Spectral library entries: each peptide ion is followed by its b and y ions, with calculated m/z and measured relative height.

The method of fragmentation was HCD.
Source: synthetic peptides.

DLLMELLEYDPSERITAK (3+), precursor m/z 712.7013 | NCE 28
147.113 <5%> <y1>
218.150 <5%> <y2>
229.118 <80%> <b2>
319.198 <4%> <y3>
342.202 <41%> <b3>
432.282 <1%> <y4>
451.259 <22%> <y8(2+)>
473.243 <5%> <b4>
508.772 <4%> <y9(2+)>
588.383 <3%> <y5>
590.304 <15%> <y10(2+)>
602.285 <6%> <b5>
654.825 <27%> <y11(2+)>
711.367 <50%> <y12(2+)>
715.370 <5%> <b6>
767.909 <43%> <y13(2+)>
804.457 <2%> <y7>
832.430 <75%> <y14(2+)>
897.951 <100%> <y15(2+)>
901.510 <46%> <y8>
954.493 <61%> <y16(2+)>
1016.537 <12%> <y9>
1179.600 <12%> <y10>
1308.643 <9%> <y11>
1421.727 <3%> <y12>

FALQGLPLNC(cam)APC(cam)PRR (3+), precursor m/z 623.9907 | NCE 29
175.119 <3%> <y1>
219.113 <30%> <b2>
332.197 <6%> <b3>
458.716 <1%> <y7(2+)>
460.255 <2%> <b4>
515.737 <3%> <y8(2+)>
517.277 <2%> <b5>
572.279 <2%> <y9(2+)>
620.806 <82%> <y10(2+)>
677.348 <11%> <y11(2+)>
685.356 <2%> <y5>
705.858 <100%> <y12(2+)>
769.888 <49%> <y13(2+)>
826.430 <28%> <y14(2+)>
861.948 <7%> <y15(2+)>

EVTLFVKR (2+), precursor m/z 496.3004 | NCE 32
175.119 <21%> <y1>
229.118 <17%> <b2>
275.179 <11%> <y4(2+)>
303.214 <14%> <y2>
330.166 <9%> <b3>
331.721 <13%> <y5(2+)>
382.245 <29%> <y6(2+)>
402.282 <32%> <y3>
431.779 <7%> <y7(2+)>
443.250 <1%> <b4>
549.351 <100%> <y4>
662.435 <41%> <y5>
763.482 <98%> <y6>
862.551 <3%> <y7>

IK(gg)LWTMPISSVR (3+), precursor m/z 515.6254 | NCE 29
175.119 <4%> <y1>
329.698 <51%> <y6(2+)>
356.229 <4%> <b2>
361.219 <3%> <y3>
395.218 <3%> <y7(2+)>
448.251 <39%> <y4>
469.313 <3%> <b3>
561.336 <17%> <y5>
655.393 <4%> <b4>
658.388 <100%> <y6>
756.440 <26%> <b5>
789.429 <3%> <y7>
887.481 <13%> <b6>

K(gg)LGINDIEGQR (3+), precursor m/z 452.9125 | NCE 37
175.119 <25%> <y1>
303.178 <4%> <y2>
320.692 <1%> <b5(2+)>
356.229 <16%> <b2>
360.199 <53%> <y3>
413.251 <16%> <b3>
489.242 <100%> <y4>
526.335 <15%> <b4>
602.326 <13%> <y5>
640.378 <6%> <b5>
717.353 <6%> <y6>
755.405 <21%> <b6>
831.396 <3%> <y7>

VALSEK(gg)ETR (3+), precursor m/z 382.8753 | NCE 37
171.113 <28%> <b2>
175.119 <32%> <y1>
276.167 <68%> <y2>
284.197 <1%> <b3>
324.177 <2%> <y4(2+)>
388.698 <1%> <y5(2+)>
405.209 <52%> <y3>
432.215 <3%> <y6(2+)>
647.347 <43%> <y4>
776.390 <26%> <y5>
863.422 <100%> <y6>
976.506 <2%> <y7>

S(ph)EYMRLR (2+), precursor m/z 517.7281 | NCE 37
175.119 <91%> <y1>
288.203 <21%> <y2>
369.708 <72%> <y5(2+)>
434.229 <100%> <y6(2+)>
575.345 <6%> <y4>
738.408 <5%> <y5>

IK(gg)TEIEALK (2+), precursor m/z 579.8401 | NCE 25
147.113 <19%> <y1>
260.197 <7%> <y2>
331.234 <9%> <y3>
356.229 <26%> <b2>
414.727 <2%> <b6(2+)>
450.245 <3%> <b7(2+)>
457.277 <5%> <b3>
460.277 <8%> <y4>
523.298 <47%> <y8(2+)>
573.361 <7%> <y5>
586.320 <4%> <b4>
699.404 <4%> <b5>
702.403 <10%> <y6>
803.451 <100%> <y7>
828.446 <6%> <b6>
899.483 <13%> <b7>
1012.567 <10%> <b8>
1045.589 <12%> <y8>